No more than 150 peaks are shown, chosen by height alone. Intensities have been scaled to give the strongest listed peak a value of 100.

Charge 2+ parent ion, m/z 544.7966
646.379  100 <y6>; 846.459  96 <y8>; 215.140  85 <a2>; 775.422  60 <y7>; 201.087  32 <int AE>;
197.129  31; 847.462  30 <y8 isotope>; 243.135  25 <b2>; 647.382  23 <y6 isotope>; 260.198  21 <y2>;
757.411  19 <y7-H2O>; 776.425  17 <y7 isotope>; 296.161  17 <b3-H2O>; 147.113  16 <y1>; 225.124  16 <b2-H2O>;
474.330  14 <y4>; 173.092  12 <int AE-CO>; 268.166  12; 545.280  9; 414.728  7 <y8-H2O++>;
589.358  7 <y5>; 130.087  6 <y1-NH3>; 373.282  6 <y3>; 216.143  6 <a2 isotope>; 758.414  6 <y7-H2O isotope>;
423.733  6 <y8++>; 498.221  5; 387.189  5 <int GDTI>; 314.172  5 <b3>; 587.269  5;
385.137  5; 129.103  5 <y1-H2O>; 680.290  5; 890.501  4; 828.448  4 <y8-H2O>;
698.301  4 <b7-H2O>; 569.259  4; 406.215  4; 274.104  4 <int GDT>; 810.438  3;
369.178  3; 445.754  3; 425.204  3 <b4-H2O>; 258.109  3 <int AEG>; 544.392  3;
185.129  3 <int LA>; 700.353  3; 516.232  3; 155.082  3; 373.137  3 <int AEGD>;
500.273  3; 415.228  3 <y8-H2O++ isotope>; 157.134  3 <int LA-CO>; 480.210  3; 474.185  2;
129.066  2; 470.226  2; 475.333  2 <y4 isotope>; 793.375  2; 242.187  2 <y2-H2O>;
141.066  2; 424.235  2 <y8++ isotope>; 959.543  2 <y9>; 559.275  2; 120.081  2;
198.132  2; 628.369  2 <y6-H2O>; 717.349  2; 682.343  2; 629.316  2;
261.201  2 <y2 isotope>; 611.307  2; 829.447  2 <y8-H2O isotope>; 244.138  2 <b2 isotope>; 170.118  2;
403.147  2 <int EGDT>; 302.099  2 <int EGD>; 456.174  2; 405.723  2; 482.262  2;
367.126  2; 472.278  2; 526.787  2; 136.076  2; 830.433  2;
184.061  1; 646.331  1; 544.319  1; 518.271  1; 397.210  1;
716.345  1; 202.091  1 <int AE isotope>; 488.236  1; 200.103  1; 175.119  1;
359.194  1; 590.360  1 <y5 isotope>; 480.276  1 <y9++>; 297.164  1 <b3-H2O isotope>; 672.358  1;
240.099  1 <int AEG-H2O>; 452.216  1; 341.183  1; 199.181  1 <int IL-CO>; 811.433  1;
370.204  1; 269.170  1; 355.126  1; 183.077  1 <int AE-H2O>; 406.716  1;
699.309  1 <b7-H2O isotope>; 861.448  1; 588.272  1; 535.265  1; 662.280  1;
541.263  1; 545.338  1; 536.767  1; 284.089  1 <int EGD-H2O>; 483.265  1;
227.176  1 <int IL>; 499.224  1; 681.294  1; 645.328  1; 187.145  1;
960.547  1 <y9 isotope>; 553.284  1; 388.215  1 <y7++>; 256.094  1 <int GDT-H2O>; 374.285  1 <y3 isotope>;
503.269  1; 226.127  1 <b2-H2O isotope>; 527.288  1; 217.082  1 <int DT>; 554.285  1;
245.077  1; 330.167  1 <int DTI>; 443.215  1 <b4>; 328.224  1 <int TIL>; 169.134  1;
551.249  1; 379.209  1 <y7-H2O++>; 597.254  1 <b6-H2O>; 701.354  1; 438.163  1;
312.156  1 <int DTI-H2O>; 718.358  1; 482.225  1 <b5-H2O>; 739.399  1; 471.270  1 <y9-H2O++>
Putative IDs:
1. ELAEGDTILK | 0.99
Precursor error: +2.3 ppm
Explained intensity: 79%
Backbone bonds with an ion: 9 of 9
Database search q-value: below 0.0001
From protein: ATP synthase F(0) complex subunit e, mitochondrial (Atp5me, G3HED9)
Residues: 60-69
Organism: Cricetulus griseus
Neutral mass: 1087.579 Da
Residues whose order the peaks leave open: none

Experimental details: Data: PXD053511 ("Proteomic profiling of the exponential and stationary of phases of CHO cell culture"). Derived from Cricetulus griseus. Sample conditions: strain: CHO-K1GS (non-antibody producing); material: cell pellet; medium: CD FortiCHO with 4 mM L-glutamine; treatment: cycloheximide before harvest; dose: 100 µg/ml for 5 min; time: 96 h (exponential phase). Protein digestion was performed with trypsin. Note that the data were acquired on Orbitrap Eclipse with HCD fragmentation.